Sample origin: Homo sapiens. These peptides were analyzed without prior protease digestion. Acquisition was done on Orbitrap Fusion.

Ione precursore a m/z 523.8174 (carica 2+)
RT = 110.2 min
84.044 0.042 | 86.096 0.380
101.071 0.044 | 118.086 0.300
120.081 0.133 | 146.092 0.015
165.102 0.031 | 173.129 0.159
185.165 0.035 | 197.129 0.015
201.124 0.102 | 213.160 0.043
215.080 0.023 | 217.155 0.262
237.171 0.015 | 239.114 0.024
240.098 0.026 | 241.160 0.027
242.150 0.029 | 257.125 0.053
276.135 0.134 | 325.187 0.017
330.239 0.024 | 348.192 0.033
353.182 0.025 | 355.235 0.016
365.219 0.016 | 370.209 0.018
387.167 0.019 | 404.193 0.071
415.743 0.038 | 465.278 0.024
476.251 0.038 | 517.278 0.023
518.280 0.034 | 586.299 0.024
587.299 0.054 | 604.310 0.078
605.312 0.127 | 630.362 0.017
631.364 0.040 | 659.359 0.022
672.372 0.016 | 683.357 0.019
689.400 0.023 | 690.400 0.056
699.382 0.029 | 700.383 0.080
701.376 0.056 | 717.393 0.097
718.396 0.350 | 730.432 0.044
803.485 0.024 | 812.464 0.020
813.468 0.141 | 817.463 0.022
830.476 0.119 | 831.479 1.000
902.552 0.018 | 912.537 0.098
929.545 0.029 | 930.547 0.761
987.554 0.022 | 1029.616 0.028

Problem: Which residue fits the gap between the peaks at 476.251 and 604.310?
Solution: Gap: 128.059 | Match: glutamine (Q) | Residue mass: 128.059

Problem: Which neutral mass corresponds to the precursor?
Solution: From (m/z − 1.00728) × 2 we get 1045.620 Da.

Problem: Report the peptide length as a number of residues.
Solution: The peptide has 9 residues.

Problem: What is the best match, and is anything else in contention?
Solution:
1. SLFQQILVV	99%

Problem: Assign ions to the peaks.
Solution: 118.086 -> y_1 +V | 217.155 -> y_2 +V | 330.239 -> y_3 +L | 201.124 -> b_2 +SL | 348.192 -> b_3 +F | 476.251 -> b_4 +Q | 604.310 -> b_5 +Q | 717.393 -> b_6 +I | 830.476 -> b_7 +L | 929.545 -> b_8 +V | 586.299 -> b_5-H2O | 699.382 -> b_6-H2O | 812.464 -> b_7-H2O | 173.129 -> a_2 | 689.400 -> a_6 | 355.235 -> int. QIL | 370.209 -> int. QQI | 404.193 -> int. FQQ | 517.278 -> int. LFQQ | 84.044 -> imm Q-NH3 | 86.096 -> imm L/I | 101.071 -> imm Q | 120.081 -> imm F